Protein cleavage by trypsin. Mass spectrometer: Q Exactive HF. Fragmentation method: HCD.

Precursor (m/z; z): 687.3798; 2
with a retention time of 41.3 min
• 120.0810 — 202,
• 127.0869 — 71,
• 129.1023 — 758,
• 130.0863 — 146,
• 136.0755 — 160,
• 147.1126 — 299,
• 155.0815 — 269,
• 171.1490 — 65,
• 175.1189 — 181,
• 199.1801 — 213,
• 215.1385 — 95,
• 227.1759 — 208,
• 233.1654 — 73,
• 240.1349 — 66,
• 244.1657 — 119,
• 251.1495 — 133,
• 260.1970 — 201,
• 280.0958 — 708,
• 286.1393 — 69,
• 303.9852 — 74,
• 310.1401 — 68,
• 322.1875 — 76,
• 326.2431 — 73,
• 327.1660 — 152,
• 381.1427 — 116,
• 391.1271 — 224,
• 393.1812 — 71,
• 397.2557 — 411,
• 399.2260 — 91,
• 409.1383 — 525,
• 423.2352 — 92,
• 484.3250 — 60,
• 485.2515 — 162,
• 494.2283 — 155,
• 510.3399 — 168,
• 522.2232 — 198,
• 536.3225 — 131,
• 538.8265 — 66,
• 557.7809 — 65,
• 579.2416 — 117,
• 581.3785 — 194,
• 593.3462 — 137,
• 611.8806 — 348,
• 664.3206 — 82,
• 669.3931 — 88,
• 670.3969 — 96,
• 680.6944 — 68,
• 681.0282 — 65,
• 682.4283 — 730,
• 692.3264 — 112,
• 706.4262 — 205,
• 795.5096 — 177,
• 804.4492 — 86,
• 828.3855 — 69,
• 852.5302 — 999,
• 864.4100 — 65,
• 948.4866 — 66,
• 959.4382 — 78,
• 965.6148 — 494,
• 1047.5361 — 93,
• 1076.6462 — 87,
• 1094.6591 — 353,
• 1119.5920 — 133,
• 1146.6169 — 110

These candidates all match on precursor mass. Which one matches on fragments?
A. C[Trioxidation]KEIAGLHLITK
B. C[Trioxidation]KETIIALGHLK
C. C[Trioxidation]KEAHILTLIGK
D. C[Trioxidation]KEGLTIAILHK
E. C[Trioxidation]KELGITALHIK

(E)
b and y ion matches: 8 for A, 9 for B, 6 for C, 12 for D and 18 for E.

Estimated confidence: 0.85
Explained peaks: y1-H2O at 129.1023, y1-NH3 at 130.0863, y1 at 147.1126, internal IT at 215.1385, internal LH at 251.1495, y2 at 260.1970, b2 at 280.0958, internal ALH at 322.1875, a3 at 381.1427, b3-H2O at 391.1271, y3 at 397.2557, b3 at 409.1383, internal TALH at 423.2352, a4 at 494.2283, y4 at 510.3399, b4 at 522.2232, y10-H2O²⁺ at 538.8265, b10²⁺ at 557.7809, b5 at 579.2416, y5 at 581.3785, y11²⁺ at 611.8806, y6 at 682.4283, b6 at 692.3264, y7 at 795.5096, y8 at 852.5302, b8 at 864.4100, y9 at 965.6148, y10-H2O at 1076.6462, y10 at 1094.6591